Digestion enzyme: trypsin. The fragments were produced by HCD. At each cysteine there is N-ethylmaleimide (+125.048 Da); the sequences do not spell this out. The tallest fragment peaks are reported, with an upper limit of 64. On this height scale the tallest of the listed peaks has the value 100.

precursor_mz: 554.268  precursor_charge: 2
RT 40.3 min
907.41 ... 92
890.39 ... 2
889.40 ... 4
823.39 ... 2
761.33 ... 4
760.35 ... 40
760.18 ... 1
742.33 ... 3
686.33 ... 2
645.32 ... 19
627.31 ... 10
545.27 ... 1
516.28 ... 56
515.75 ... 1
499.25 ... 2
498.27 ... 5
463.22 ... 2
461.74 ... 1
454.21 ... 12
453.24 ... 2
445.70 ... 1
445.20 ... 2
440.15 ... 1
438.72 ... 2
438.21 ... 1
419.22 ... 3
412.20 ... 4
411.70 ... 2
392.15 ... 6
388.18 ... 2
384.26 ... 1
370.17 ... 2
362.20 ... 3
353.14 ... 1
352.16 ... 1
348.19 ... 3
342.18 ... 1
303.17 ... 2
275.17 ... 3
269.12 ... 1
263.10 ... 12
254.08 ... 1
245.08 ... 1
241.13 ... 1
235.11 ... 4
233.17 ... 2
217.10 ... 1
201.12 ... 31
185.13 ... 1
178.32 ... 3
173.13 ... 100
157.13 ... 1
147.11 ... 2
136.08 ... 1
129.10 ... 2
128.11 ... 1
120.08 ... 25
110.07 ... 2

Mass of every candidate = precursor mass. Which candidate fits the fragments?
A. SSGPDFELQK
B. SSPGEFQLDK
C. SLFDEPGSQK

C, peptide SLFDEPGSQK.

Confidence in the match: 0.99
Peak assignments: 147.11 y1 | 275.17 y2 | 362.20 y3 | 419.22 y4 | 516.28 y5 | 645.32 y6 | 760.35 y7 | 907.41 y8 | 454.21 y8^2 | 201.12 b2 | 348.19 b3 | 463.22 b4 | 129.10 y1-H2O | 498.27 y5-H2O | 499.25 y5-NH3 | 627.31 y6-H2O | 742.33 y7-H2O | 889.40 y8-H2O | 890.39 y8-NH3 | 445.70 y8-NH3^2 | 445.20 b4-H2O | 173.13 a2 | 235.11 FD-CO internal | 245.08 DE internal | 263.10 FD internal | 370.17 PGSQ internal | 392.15 FDE internal | 120.08 imm(F)